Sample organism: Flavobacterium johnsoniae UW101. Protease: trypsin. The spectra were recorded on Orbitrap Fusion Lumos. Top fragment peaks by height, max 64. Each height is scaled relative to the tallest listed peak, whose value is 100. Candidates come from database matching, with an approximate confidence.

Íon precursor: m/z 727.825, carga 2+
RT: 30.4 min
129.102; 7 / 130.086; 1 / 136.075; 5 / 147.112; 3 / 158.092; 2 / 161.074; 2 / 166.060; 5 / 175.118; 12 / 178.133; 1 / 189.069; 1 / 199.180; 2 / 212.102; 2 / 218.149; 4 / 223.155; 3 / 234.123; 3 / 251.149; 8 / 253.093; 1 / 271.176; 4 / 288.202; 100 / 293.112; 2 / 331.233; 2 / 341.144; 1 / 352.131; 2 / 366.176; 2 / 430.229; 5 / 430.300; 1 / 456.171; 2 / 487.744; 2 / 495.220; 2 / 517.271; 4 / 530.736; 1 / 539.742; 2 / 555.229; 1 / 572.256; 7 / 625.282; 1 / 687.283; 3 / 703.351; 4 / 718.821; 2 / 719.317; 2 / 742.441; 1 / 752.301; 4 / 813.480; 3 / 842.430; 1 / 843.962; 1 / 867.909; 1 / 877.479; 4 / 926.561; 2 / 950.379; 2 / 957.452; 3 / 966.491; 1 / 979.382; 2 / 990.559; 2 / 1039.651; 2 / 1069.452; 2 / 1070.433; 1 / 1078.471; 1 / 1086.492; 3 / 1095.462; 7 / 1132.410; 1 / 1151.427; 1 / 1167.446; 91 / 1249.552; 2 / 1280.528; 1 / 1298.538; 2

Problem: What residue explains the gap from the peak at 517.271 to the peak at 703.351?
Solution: The gap equals 186.080 and corresponds to tryptophan (W), which has a residue mass of 186.079.

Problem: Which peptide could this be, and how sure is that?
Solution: {"GMYEDRWGGDIR": 0.99}

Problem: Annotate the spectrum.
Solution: 175.12 -> y1, 288.20 -> y2, 517.27 -> y5, 703.35 -> y6, 430.23 -> y7^2+, 487.74 -> y8^2+, 189.07 -> b2, 352.13 -> b3, 752.30 -> b6, 1167.45 -> b10, 1280.53 -> b11, 158.09 -> y1-17, 271.18 -> y2-17, 842.43 -> y7-17, 957.45 -> y8-17, 1086.49 -> y9-17, 1249.55 -> y10-17, 625.28 -> y10-17^2+, 161.07 -> a2, 718.82 -> precursor-18^2+, 719.32 -> precursor-17^2+, 293.11 -> int. YE, 136.08 -> Imm-Y
Further peaks fit a co-eluting peptide: IHDEPNEDKLIAM(ox)QTVIAK (3+), giving 147.11 -> y1, 218.15 -> y2, 251.15 -> b2, 331.23 -> y3, 366.18 -> b3, 430.30 -> y4, 495.22 -> b4, 877.48 -> y8, 950.38 -> b8, 990.56 -> y9, 1078.47 -> b9